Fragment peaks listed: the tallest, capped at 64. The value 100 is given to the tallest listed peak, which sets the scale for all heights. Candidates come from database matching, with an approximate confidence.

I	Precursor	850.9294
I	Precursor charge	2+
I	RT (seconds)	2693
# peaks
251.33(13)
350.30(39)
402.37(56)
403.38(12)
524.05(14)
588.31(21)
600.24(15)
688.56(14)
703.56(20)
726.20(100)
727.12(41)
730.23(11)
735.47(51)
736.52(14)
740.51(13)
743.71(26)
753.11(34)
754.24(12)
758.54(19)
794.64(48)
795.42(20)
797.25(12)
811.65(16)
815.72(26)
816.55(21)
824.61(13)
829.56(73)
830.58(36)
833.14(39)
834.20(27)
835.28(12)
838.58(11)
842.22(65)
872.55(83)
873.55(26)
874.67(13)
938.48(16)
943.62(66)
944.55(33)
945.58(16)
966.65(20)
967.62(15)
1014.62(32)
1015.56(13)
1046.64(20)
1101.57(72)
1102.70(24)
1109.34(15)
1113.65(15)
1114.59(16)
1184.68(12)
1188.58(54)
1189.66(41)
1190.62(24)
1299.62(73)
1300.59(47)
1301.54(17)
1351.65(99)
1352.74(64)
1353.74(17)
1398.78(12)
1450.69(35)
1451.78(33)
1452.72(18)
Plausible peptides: {"LHVYSSAAHFADVAGR": "confident"}
PTMs: none; Calculated monoisotopic mass: 1699.8431 Da; Precursor mass error: +0.7 ppm; Share of listed intensity explained: 73%; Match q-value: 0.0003; From protein: Ryanodine receptor 2 (Ryr2, E9Q401); Species: Mus musculus; Stretches of unproven order: A14-R16
What each peak is:
| m/z | ion |
|---|---|
| 251.33 | b2 |
| 350.30 | b3 |
| 402.37 | y4 |
| 403.38 | y4 13C |
| 588.31 | y6 |
| 600.24 | b5 |
| 726.20 | y14^2 |
| 735.47 | y7 |
| 736.52 | y7 13C |
| 740.51 | b7-18 |
| 758.54 | b7 |
| 794.64 | y15^2 |
| 829.56 | b8 |
| 830.58 | b8 13C |
| 842.22 | prec-18^2 |
| 872.55 | y8 |
| 873.55 | y8 13C |
| 943.62 | y9 |
| 944.55 | y9 13C |
| 966.65 | b9 |
| 967.62 | b9 13C |
| 1014.62 | y10 |
| 1015.56 | y10 13C |
| 1101.57 | y11 |
| 1102.70 | y11 13C |
| 1113.65 | b10 |
| 1184.68 | b11 |
| 1188.58 | y12 |
| 1189.66 | y12 13C |
| 1299.62 | b12 |
| 1300.59 | b12 13C |
| 1351.65 | y13 |
| 1352.74 | y13 13C |
| 1398.78 | b13 |
| 1450.69 | y14 |
| 1451.78 | y14 13C |

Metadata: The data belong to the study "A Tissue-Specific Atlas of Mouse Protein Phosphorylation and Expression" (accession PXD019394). The sample was prepared from Mus musculus. Proteolysis was carried out with trypsin. Measured on LTQ Orbitrap (CID). Expect fragment mass errors of up to 0.5 m/z.